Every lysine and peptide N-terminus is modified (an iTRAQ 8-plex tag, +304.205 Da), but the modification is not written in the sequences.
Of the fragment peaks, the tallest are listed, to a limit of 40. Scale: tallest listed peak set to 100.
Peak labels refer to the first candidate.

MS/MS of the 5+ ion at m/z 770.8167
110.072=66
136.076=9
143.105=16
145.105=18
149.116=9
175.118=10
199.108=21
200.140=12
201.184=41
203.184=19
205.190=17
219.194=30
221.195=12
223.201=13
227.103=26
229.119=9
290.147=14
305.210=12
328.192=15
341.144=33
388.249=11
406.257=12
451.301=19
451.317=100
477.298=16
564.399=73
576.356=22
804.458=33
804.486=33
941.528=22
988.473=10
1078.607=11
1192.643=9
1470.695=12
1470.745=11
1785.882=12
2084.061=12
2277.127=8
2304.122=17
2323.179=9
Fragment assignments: y1 at 451.317, y2 at 564.399, b1 at 406.257, b2 at 477.298, b3 at 576.356, b5 at 804.486, b6 at 941.528, b7 at 1078.607, b8 at 1192.643, b10 at 1470.745, b13 at 1785.882, b16 at 2084.061, b18-18 at 2304.122, int PE-28 at 199.108, int PE at 227.103, int ID at 229.119, int PEN at 341.144, imm H at 110.072, imm Y at 136.076
Best candidate: TAVIDHHNYDISDLGQHTLIVADPENLLK
Match probability: 90%
Chemical formula: C157[13C]14H273N45[15N]2O53; Theoretical neutral mass: 3849.0522 Da; Precursor error: -1.3 ppm; Intensity explained: 60%; Backbone bonds with an ion: 12 of 28; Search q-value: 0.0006; From protein: Dolichyl-diphosphooligosaccharide--protein glycosyltransferase 48 kDa subunit (DDOST, A0ABI7ZZP4); Observed mass: 3849.047 Da

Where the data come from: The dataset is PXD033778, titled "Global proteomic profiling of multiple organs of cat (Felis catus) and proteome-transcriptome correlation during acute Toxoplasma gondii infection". The specimen is from Felis catus. Cats were orally infected with Toxoplasma gondii PRU cysts or given PBS, and six organs were harvested on day 7 post-infection. iTRAQ 8-plex proteomics compared infected and control cats in each organ. Conditions of this sample: time: 7 days post-infection. Digest: trypsin. The measurements were made on TripleTOF 5600.